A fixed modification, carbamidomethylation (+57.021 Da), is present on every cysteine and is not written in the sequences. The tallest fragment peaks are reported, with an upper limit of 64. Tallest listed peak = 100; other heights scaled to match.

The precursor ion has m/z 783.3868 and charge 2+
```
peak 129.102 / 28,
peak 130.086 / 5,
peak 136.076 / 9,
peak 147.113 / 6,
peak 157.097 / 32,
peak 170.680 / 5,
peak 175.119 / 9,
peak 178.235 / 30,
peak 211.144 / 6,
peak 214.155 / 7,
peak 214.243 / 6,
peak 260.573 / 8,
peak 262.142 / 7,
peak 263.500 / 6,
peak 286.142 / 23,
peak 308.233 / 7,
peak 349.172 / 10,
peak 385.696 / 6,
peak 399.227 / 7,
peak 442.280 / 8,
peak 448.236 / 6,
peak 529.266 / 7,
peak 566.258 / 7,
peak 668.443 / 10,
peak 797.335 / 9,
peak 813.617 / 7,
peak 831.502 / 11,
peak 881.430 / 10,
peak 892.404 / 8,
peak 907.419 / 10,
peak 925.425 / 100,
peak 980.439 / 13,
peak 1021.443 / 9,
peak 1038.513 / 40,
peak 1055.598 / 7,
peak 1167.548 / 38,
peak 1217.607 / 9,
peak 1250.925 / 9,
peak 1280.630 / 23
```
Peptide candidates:
- GVELEIPTQLDSDK and a sodium ion in place of a proton (+21.982 Da), position not fixed by the fragments - 90%
Protein: Transmembrane 9 superfamily member (LOC113493177, A0A7E5VEV3) | Measured neutral mass: 1564.759 Da
Peak annotations:
a_2+ 129.102
y_1-NH3+ 130.086
y_1+ 147.113
b_2+ 157.097
int. IP 211.144
y_2+ 262.142
b_3+ 286.142
y_3+ 349.172
b_4+ 399.227
y_8-H2O+ 907.419
y_8+ 925.425
y_9+ 1038.513
y_10+ 1167.548
b_11+ 1217.607
y_11+ 1280.630

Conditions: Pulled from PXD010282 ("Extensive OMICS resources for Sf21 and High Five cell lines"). Organisms in this study: Spodoptera frugiperda and Trichoplusia ni. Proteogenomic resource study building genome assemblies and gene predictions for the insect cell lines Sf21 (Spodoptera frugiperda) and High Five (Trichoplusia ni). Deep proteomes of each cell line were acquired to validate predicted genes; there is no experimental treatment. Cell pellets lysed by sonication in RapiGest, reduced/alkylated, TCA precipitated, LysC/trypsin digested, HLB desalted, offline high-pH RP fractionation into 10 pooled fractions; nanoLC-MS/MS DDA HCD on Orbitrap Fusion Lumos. Sample conditions: strain: High Five; material: cells; extract: tryptic peptides, high pH reversed-phase prefractionated; method: MaxQuant Andromeda peak list, HCD FTMS. Digest: trypsin. Peaks come from MaxQuant's processed lists, in which most multiply charged fragments are given as 1+.